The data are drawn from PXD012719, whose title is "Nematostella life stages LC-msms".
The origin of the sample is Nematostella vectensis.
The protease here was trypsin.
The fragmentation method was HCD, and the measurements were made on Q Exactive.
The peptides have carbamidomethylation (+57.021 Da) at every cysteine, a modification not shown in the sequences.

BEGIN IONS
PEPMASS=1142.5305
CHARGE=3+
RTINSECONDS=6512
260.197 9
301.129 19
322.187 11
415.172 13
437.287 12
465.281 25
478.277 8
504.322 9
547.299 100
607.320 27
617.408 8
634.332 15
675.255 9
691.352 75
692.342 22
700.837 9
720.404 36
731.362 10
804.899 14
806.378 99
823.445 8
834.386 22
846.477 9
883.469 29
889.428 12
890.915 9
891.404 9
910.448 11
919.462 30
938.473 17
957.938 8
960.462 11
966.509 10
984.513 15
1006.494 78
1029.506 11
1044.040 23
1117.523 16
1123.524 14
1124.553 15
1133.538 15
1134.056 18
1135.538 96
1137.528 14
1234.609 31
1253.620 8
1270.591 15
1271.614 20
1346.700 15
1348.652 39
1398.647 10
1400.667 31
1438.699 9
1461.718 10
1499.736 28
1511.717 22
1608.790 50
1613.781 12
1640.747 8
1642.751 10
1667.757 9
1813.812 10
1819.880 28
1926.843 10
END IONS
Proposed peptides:
- LNLHEIYTGTEEVNGDEYNVESIDGSPGAFR: 0.99
PTMs: none | Precursor mass error: +0.0 ppm | Cleavages seen: 20 of 30 | Residues the ladder does not order: L1-H4, G9-E12, G15-D16, P27-A29, F30-R31
Peak assignments: [(547.299, "y5"), (806.378, "y8"), (1135.538, "y11"), (1006.494, "y10"), (691.352, "y7"), (1348.652, "y13"), (720.404, "b6"), (1234.609, "y12"), (1400.667, "b12"), (919.462, "y9"), (883.469, "b7"), (1499.736, "b13"), (607.320, "b5"), (1511.717, "y14"), (1117.523, "y11-H2O"), (984.513, "b8"), (634.332, "y6"), (1613.781, "b14"), (322.187, "y2"), (966.509, "b8-H2O"), (1926.843, "y18"), (700.837, "b12++"), (1253.620, "b11-H2O"), (478.277, "b4"), (957.938, "b17++"), (1640.747, "y15")]